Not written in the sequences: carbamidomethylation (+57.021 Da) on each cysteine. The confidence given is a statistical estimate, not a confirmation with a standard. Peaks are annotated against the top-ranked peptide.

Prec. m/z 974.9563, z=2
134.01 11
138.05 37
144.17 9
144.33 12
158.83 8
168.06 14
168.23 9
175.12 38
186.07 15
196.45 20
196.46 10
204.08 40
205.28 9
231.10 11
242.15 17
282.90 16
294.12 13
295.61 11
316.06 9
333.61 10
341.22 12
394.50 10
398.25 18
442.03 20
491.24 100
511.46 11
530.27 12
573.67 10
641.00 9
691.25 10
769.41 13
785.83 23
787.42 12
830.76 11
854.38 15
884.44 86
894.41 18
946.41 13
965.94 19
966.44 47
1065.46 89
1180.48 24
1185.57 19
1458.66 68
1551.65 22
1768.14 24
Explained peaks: {"175.12": "y1 +R", "491.24": "y4 +AMN", "1065.46": "y10", "1180.48": "y11 +D", "1551.65": "y14 +ELE", "854.38": "y15^2 +R", "242.15": "b2 +LQ", "398.25": "b3 +R", "769.41": "b6 +ELE", "884.44": "b7 +D", "1185.57": "b10 +ATE", "1458.66": "b13 +SAD", "965.94": "p-H2O^2", "966.44": "p-NH3^2", "231.10": "int. TE"}
Candidate sequences:
* LQRELEDATESADAMNR [0.90]
PTMs: none
Elemental formula: C77H129N25O32S
Calculated mass: 1947.8956 Da
Precursor error: +1.2 ppm
Bond coverage: 7 of 16
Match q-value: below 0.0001
Organism: Sparus aurata
Observed mass: 1947.898 Da
Order taken from the database: L1-Q2, E4-E6, A8-E10, S11-D13, A14-N16

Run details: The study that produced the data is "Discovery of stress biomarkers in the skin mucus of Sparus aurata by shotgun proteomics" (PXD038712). The biological material was derived from Sparus aurata. Experimental condition: material: skin mucus; treatment: hypoxia. Protease for the digest: trypsin. The measurements were made on Q Exactive.